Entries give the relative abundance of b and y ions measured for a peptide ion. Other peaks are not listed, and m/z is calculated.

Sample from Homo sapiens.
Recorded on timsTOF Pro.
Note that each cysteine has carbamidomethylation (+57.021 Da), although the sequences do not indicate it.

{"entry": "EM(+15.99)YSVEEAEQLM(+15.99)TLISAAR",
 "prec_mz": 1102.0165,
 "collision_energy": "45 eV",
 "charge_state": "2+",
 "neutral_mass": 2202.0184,
 "masses": [246.156, 277.085, 317.193, 404.225, 440.149, 517.309, 527.181, 626.249, 630.393, 731.441, 755.292, 878.476, 884.334, 955.371, 991.560, 1084.414, 1119.619, 1248.662, 1319.699, 1325.557, 1577.784],
 "heights": [100, 56, 51, 65, 72, 38, 54, 46, 54, 31, 32, 73, 10, 68, 29, 36, 43, 31, 39, 51, 8],
 "label": ["y_2", "b_2", "y_3", "y_4", "b_3", "y_5", "b_4", "b_5", "y_6", "y_7", "b_6", "y_8", "b_7", "b_8", "y_9", "b_9", "y_10", "y_11", "y_12", "b_11", "y_14"]}

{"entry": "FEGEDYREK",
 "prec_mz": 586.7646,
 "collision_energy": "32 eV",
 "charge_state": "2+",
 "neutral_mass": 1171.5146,
 "masses": [277.118, 334.140, 432.257, 463.182, 578.209, 595.320, 710.347, 741.273, 839.389, 896.411, 897.374, 1025.453],
 "heights": [34, 13, 16, 10, 12, 57, 33, 12, 14, 100, 10, 27],
 "label": ["b_2", "b_3", "y_3", "b_4", "b_5", "y_4", "y_5", "b_6", "y_6", "y_7", "b_7", "y_8"]}

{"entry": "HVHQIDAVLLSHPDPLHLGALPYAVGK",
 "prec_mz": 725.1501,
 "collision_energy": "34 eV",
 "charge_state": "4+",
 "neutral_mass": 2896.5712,
 "masses": [204.134, 237.135, 303.203, 365.685, 537.303, 615.336, 634.356, 675.867, 724.394, 725.906, 730.363, 747.440, 774.433, 801.400, 818.477, 875.499, 886.478, 886.976, 900.469, 988.583, 1013.553],
 "heights": [42, 100, 83, 80, 69, 54, 54, 23, 34, 60, 59, 66, 64, 54, 26, 77, 10, 24, 31, 74, 23],
 "label": ["y_2", "b_2", "y_3", "b_6 2+", "y_5", "b_5", "y_6", "b_12 2+", "b_13 2+", "y_14 2+", "b_6", "y_7", "y_15 2+", "b_7", "y_8", "y_9", "y_17 2+", "b_16 2+", "b_8", "y_10", "b_9"]}

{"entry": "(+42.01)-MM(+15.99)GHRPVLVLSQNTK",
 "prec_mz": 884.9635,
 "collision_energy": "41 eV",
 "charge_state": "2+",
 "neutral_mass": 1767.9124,
 "masses": [248.160, 321.094, 362.203, 490.262, 515.174, 577.294, 671.275, 690.378, 789.446, 867.396, 902.531, 980.480, 1098.652, 1279.665, 1407.724, 1521.766],
 "heights": [10, 41, 47, 12, 39, 59, 100, 20, 11, 34, 30, 93, 28, 20, 36, 19],
 "label": ["y_2", "b_2", "y_3", "y_4", "b_4", "y_5", "b_5", "y_6", "y_7", "b_7", "y_8", "b_8", "y_10", "b_11", "b_12", "b_13"]}